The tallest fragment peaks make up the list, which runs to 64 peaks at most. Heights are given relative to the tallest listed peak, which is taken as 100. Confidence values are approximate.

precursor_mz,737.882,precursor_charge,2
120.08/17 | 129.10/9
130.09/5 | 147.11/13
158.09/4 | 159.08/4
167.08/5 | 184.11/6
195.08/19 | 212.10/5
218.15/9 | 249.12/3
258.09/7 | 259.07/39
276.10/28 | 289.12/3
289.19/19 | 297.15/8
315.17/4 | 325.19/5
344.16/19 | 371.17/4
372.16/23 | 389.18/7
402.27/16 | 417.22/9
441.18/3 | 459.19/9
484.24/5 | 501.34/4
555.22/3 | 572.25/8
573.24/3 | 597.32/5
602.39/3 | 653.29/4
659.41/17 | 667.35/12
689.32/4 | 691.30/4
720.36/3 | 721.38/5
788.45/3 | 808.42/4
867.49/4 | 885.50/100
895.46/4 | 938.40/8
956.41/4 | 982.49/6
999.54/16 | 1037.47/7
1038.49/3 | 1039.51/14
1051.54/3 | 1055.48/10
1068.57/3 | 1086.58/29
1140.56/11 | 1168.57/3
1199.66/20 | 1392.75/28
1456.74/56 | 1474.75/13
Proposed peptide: QM[Oxidation]ISNPEGTVIAAK (very high)
PTMs: oxidation on M2; Elemental formula: C62H107N17O22S; Cleavages seen: 12 of 13; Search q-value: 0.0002; Source protein: Chaperone protein DnaK (dnaK, A0A060HMF2); Protein positions: 61-74; Measured neutral mass: 1473.749 Da; Stretches of unproven order: Q1-M2
Marked peaks:
  129.10 y1-H2O
  130.09 y1-NH3
  147.11 y1
  159.08 int. GT
  212.10 b2-CH4SO
  218.15 y2
  258.09 b2-H2O
  259.07 b2-NH3
  276.10 b2
  289.19 y3
  297.15 int. ISN-H2O
  315.17 int. ISN
  325.19 b3-CH4SO
  371.17 b3-H2O
  372.16 b3-NH3
  389.18 b3
  402.27 y4
  459.19 b4-NH3
  484.24 int. PEGTV
  501.34 y5
  572.25 b5-H2O
  573.24 b5-NH3
  597.32 int. PEGTVI
  602.39 y6
  659.41 y7
  788.45 y8
  867.49 y9-H2O
  885.50 y9
  956.41 b9-H2O
  999.54 y10
  1055.48 b10-H2O
  1068.57 y11-H2O
  1086.58 y11
  1168.57 b11-H2O
  1199.66 y12
  1474.75 precursor

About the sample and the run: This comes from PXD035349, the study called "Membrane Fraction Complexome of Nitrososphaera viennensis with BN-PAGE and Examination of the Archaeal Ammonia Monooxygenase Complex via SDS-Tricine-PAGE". Biological source: Nitrososphaera viennensis EN76. Proteins were subjected to digestion with trypsin. Spectra from Q Exactive HF. These are deconvoluted peaks, so an ion of higher charge, the precursor included, can appear at its 1+ m/z.